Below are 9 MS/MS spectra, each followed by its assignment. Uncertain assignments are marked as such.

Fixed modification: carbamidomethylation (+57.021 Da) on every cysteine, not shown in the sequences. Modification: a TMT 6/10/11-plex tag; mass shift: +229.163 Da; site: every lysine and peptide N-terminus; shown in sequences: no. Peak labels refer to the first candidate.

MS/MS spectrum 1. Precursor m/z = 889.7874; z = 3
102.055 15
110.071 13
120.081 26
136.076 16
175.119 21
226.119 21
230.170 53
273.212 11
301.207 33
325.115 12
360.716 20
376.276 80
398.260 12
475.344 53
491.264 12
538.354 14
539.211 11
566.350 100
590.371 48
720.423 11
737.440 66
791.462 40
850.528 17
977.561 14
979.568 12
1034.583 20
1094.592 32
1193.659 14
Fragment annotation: 102.055 imm. E | 120.081 imm. F | 226.119 internal-APG | 230.170 cleaved tag | 273.212 a1 | 301.207 b1 | 376.276 y1 | 398.260 b2 | 475.344 y2 | 491.264 internal-PPAPGA | 538.354 a4 | 566.350 b4 | 590.371 y3 | 720.423 b6 | 737.440 y4 | 791.462 b7 | 850.528 y5 | 977.561 b9 | 979.568 y6 | 1034.583 b10 | 1094.592 y7 | 1193.659 y8
Candidate: APPAPGAVSGSS(+79.97)GEVDELFDVK
Certainty: 0.65
Competing matches: APPAPGAVSGS(+79.97)SGEVDELFDVK (confidence 0.35)
The peaks do not settle the modification site.

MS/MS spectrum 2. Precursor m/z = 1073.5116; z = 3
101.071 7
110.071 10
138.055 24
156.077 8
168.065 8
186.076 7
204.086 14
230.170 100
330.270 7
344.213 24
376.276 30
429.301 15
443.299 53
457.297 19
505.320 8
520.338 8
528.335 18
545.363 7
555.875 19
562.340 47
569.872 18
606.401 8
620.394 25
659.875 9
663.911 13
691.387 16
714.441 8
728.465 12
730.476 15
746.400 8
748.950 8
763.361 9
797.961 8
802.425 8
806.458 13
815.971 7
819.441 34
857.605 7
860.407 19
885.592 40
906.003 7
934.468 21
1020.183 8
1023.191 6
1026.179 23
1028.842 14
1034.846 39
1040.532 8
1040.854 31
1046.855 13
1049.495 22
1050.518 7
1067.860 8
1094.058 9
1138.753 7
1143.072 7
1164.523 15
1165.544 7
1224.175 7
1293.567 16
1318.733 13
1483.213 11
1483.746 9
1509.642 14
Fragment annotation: 101.071 imm. Q | 230.170 cleaved tag | 344.213 b1 | 376.276 y1 | 429.301 a2 | 443.299 b4²⁺ | 457.297 b2 | 505.320 y2 | 520.338 b6²⁺ | 528.335 b3 | 562.340 y3 | 569.872 b7²⁺ | 620.394 b8²⁺ | 663.911 b9²⁺ | 691.387 y4 | 714.441 b10²⁺ | 748.950 b11-H3PO4²⁺ | 806.458 b12-H3PO4²⁺ | 819.441 y5 | 885.592 b4 | 934.468 y6 | 1040.854 prec-H3PO4³⁺ | 1049.495 y7 | 1164.523 y8 | 1293.567 y9 | 1509.642 y11
Candidate: NLAKPGVTSTS(+79.97)DSEEDDDQEGEK
Certainty: 0.85
Competing matches: NLAKPGVTST(+79.97)SDSEEDDDQEGEK (confidence 0.10)
The peaks do not settle the modification site.

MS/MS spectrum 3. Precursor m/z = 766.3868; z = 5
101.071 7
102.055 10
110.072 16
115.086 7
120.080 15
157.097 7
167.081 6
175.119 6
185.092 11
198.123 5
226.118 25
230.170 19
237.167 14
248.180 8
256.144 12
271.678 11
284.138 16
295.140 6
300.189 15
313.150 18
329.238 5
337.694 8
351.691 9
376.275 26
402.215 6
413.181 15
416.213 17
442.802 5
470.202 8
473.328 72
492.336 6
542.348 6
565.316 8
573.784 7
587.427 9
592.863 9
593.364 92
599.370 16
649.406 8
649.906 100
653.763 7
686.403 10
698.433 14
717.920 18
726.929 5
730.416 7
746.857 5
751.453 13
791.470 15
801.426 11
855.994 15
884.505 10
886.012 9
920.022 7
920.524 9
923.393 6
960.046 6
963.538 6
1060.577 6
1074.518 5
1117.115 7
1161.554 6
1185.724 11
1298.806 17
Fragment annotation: 101.071 imm. Q | 102.055 imm. E | 120.080 imm. F | 157.097 internal-PS-CO | 167.081 internal-PS-H2O | 185.092 internal-PS | 198.123 internal-PQ-CO | 226.118 internal-PQ | 230.170 cleaved tag | 237.167 y2²⁺ | 256.144 internal-PW-CO | 271.678 y3-H3PO4²⁺ | 284.138 internal-PW | 295.140 internal-SPQ-H2O | 300.189 y4-H3PO4²⁺ | 313.150 internal-SPQ | 376.275 y1 | 413.181 internal-PWE | 442.802 b4²⁺ | 470.202 internal-PWEG | 473.328 y2 | 492.336 b5²⁺ | 542.348 y3-H3PO4 | 587.427 b1 | 593.364 b7²⁺ | 599.370 y4-H3PO4 | 649.906 b8²⁺ | 686.403 y5-H3PO4 | 698.433 b9²⁺ | 746.857 y13-H3PO4²⁺ | 791.470 b10²⁺ | 801.426 y6-H3PO4 | 855.994 b11²⁺ | 884.505 b12²⁺ | 920.022 b13²⁺ | 920.524 b13²⁺ iso1 | 963.538 b14²⁺ | 1074.518 y9-H3PO4 | 1161.554 y10-H3PO4 | 1185.724 b7 | 1298.806 b8
Candidate: KPSLVSDLPWEGASPQSPSFSGSEDSGS(+79.97)PK
Certainty: 0.99

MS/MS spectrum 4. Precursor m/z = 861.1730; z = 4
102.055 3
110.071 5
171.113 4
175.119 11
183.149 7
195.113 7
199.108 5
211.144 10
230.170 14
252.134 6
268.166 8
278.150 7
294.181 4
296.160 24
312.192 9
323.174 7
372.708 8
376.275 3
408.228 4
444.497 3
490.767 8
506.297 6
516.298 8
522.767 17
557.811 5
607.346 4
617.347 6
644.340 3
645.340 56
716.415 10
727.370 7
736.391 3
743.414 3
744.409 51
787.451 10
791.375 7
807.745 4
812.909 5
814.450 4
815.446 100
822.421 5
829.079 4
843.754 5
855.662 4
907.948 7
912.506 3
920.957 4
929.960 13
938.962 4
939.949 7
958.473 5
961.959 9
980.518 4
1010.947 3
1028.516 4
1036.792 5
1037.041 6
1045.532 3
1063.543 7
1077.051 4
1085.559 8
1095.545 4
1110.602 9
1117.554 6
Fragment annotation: 102.055 imm. E | 110.071 imm. H | 171.113 internal-VA | 175.119 y1 | 183.149 internal-PL-CO | 195.113 internal-PP | 199.108 internal-PT | 211.144 internal-PL | 230.170 cleaved tag | 268.166 internal-VAP | 278.150 internal-PPT-H2O | 294.181 internal-TPL-H2O | 296.160 internal-PPT | 312.192 internal-TPL | 490.767 y9-CH4SO²⁺ | 506.297 internal-PPTPL | 516.298 b3 | 522.767 y9²⁺ | 607.346 internal-PPTPLT | 617.347 a4 | 645.340 b4 | 716.415 a5 | 727.370 y7-CH4SO | 744.409 b5 | 787.451 a6 | 791.375 y7 | 815.446 b6 | 912.506 b7 | 961.959 y18-H3PO4²⁺ | 1010.947 y18²⁺ | 1110.602 b9 | 1117.554 y21-H3PO4²⁺
Candidate: GTQEVAPPTPLTPTSHTANTS(+79.97)PRPVSGM(+15.99)ER
Certainty: 0.65
Competing matches: GTQEVAPPTPLTPTS(+79.97)HTANTSPRPVSGM(+15.99)ER (confidence 0.10)
The peaks do not settle the modification site.

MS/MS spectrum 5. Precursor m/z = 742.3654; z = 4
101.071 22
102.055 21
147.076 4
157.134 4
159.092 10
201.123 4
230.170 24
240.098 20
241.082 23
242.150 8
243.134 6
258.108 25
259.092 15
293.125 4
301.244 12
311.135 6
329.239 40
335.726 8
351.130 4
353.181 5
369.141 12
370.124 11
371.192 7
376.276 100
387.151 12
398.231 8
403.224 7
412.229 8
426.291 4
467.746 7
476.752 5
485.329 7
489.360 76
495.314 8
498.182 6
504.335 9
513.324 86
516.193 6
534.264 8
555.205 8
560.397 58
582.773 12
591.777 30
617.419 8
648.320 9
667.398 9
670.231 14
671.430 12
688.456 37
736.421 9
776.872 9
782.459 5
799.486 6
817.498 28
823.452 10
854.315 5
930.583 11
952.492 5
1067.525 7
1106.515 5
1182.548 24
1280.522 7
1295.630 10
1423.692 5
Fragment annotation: 101.071 imm. Q | 102.055 imm. E | 230.170 cleaved tag | 240.098 internal-QE-H2O | 241.082 internal-EE-H2O | 242.150 internal-LQ | 243.134 internal-LE | 258.108 internal-QE | 259.092 internal-EE | 301.244 a1 | 329.239 b1 | 353.181 internal-LQE-H2O | 369.141 internal-QEE-H2O | 371.192 internal-LQE | 376.276 y1 | 387.151 internal-QEE | 426.291 b2 | 485.329 a3 | 489.360 y2 | 495.314 b3-H2O | 513.324 b3 | 516.193 internal-QEEE | 560.397 y3 | 667.398 b5 | 671.430 y4-NH3 | 688.456 y4 | 736.421 b6-H3PO4 | 799.486 y5-H2O | 817.498 y5 | 823.452 b7-H3PO4 | 930.583 y6 | 952.492 b8-H3PO4 | 1067.525 b9-H3PO4 | 1182.548 b10-H3PO4 | 1280.522 b10 | 1295.630 b11-H3PO4 | 1423.692 b12-H3PO4
Candidate: VPSPGS(+79.97)SEDDLQEEEQLEQAIK
Certainty: 0.70
Competing matches: VPSPGSS(+79.97)EDDLQEEEQLEQAIK (confidence 0.30)
The peaks do not settle the modification site.

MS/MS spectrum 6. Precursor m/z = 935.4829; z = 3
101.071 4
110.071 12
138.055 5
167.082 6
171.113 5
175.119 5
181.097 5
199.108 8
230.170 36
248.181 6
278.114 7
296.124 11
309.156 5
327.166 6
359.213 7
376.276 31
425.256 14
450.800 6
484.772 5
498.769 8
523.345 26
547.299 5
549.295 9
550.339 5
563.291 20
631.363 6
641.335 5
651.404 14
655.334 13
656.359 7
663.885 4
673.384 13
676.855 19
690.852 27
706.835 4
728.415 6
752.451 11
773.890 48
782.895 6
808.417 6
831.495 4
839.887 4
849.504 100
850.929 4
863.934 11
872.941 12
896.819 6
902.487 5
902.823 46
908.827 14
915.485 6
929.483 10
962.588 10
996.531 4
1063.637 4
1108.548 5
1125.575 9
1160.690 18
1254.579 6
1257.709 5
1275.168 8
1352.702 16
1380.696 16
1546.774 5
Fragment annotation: 101.071 imm. Q | 171.113 internal-PT-CO | 181.097 internal-PT-H2O | 199.108 internal-PT | 230.170 cleaved tag | 309.156 internal-PTQ-H2O | 327.166 internal-PTQ | 359.213 b1 | 376.276 y1 | 425.256 y5²⁺ | 498.769 b7²⁺ | 523.345 y2 | 563.291 b8²⁺ | 651.404 y3 | 655.334 b10²⁺ | 656.359 b4-NH3 | 663.885 y10-H3PO4²⁺ | 673.384 b4 | 690.852 b11²⁺ | 752.451 y4 | 773.890 b13-H3PO4²⁺ | 831.495 y5-H2O | 849.504 y5 | 872.941 b15-H3PO4²⁺ | 902.823 prec-H3PO4³⁺ | 929.483 prec-H2O³⁺ | 962.588 y6 | 996.531 b7 | 1063.637 y7 | 1108.548 b8-NH3 | 1125.575 b8 | 1160.690 y8 | 1352.702 a11 | 1380.696 b11 | 1546.774 b13-H3PO4
Candidate: EASRPPEEPSAPS(+79.97)PTLPTQFK
Certainty: 0.99

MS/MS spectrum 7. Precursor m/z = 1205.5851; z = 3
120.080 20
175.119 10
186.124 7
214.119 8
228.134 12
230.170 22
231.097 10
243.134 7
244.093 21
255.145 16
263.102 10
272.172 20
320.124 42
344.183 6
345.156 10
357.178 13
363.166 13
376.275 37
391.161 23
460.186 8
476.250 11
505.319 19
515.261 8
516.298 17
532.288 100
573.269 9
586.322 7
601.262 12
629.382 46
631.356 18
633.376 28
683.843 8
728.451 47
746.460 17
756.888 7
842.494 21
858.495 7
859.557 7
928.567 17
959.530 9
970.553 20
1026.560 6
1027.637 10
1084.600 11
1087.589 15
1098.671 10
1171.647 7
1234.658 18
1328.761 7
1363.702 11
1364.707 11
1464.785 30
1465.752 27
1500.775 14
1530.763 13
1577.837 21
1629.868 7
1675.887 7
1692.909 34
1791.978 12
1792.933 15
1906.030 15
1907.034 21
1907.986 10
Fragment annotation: 230.170 cleaved tag | 344.183 internal-TEL | 376.275 y1 | 505.319 y2 | 516.298 b3 | 629.382 b4 | 633.376 y3 | 728.451 b5 | 746.460 y4 | 842.494 b6 | 928.567 y6-H3PO4 | 970.553 b7 | 1027.637 y7-H3PO4 | 1084.600 b8 | 1098.671 y8-H3PO4 | 1500.775 y12-H3PO4 | 1530.763 b12
Candidate: SQAIVNQNSETELMLEGDDDAVS(+79.97)LLQEK
Certainty: 0.99

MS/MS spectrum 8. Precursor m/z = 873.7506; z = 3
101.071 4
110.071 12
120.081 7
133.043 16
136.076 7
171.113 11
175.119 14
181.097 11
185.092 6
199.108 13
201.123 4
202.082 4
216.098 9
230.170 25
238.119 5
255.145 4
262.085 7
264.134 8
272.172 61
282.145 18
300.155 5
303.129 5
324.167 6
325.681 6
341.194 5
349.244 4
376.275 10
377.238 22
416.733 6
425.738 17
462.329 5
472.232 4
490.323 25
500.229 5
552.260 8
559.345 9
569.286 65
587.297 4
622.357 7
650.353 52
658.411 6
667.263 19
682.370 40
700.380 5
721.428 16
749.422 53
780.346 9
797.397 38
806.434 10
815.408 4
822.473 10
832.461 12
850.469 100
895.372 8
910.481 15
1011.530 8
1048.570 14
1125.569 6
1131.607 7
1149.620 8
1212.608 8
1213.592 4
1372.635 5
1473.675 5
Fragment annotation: 120.081 imm. F | 133.043 imm. C(cam) | 171.113 internal-TP-CO | 175.119 y1 | 181.097 internal-TP-H2O | 199.108 internal-TP | 201.123 internal-VT | 202.082 internal-SN | 216.098 internal-NT | 230.170 cleaved tag | 255.145 y2-NH3 | 262.085 internal-TC | 272.172 y2 | 282.145 internal-TPT-H2O | 300.155 internal-TPT | 303.129 internal-SNT | 341.194 y3-H3PO4 | 349.244 a1 | 377.238 b1 | 462.329 a2 | 472.232 y4-H3PO4 | 490.323 b2 | 569.286 y5-H3PO4 | 622.357 a3 | 650.353 b3 | 667.263 y5 | 682.370 y6-H3PO4 | 721.428 a4 | 749.422 b4 | 780.346 y6 | 797.397 y7-H3PO4 | 822.473 a5 | 832.461 b5-H2O | 850.469 b5 | 895.372 y7 | 910.481 y8-H3PO4 | 1011.530 y9-H3PO4 | 1048.570 b7 | 1125.569 y10-H3PO4 | 1131.607 b8-H2O | 1149.620 b8 | 1212.608 y11-H3PO4 | 1372.635 y12-H3PO4 | 1473.675 y13-H3PO4
Candidate: FICVTPTTCSNTIDLPMS(+79.97)PR
Certainty: 0.99

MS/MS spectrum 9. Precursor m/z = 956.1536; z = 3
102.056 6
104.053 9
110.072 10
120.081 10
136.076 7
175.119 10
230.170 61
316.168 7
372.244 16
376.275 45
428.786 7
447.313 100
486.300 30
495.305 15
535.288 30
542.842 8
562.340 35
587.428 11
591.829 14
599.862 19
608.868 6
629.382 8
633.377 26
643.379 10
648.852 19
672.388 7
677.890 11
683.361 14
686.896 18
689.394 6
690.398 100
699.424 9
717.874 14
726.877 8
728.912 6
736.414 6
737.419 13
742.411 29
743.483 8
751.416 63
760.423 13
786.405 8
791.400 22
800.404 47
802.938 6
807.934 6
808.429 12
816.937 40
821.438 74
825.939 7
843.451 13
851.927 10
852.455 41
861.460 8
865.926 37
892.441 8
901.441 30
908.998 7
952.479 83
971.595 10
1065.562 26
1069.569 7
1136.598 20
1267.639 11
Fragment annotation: 102.056 imm. E | 104.053 imm. M | 230.170 cleaved tag | 316.168 internal-MAI | 372.244 b3-H3PO4²⁺ | 376.275 y1 | 428.786 b4-H3PO4²⁺ | 447.313 y2 | 486.300 b5-H3PO4²⁺ | 535.288 b5²⁺ | 542.842 b6-H3PO4²⁺ | 562.340 y3 | 587.428 b1 | 591.829 b6²⁺ | 599.862 b7-H3PO4²⁺ | 633.377 y4 | 643.379 b8-H3PO4²⁺ | 648.852 b7²⁺ | 672.388 y5-H2O | 683.361 b8-H2O²⁺ | 686.896 b9-H3PO4²⁺ | 690.398 y5 | 726.877 b9-H2O²⁺ | 743.483 b3-H3PO4 | 751.416 b10-H3PO4²⁺ | 791.400 b10-H2O²⁺ | 800.404 b10²⁺ | 816.937 b11-H3PO4²⁺ | 821.438 y6 | 852.455 b12-H3PO4²⁺ | 865.926 b11²⁺ | 892.441 b12-H2O²⁺ | 901.441 b12²⁺ | 908.998 b13-H3PO4²⁺ | 952.479 y7 | 971.595 b5-H3PO4 | 1065.562 y8 | 1069.569 b5 | 1136.598 y9 | 1267.639 y10
Candidate: KSS(+79.97)LDLNSSEMAIMMGADAK
Certainty: 0.60
Competing matches: KS(+79.97)SLDLNSSEMAIMMGADAK (confidence 0.35)
The peaks do not settle the modification site.

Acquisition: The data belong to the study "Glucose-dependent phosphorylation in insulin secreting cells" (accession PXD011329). The sample analysed here came from Rattus norvegicus. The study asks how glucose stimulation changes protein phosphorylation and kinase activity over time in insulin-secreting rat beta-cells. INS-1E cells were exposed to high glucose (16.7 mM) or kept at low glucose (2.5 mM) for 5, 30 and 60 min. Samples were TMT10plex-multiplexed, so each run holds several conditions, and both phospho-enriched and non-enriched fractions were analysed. Enzyme used for proteolysis: trypsin. Acquired on LTQ Orbitrap Elite.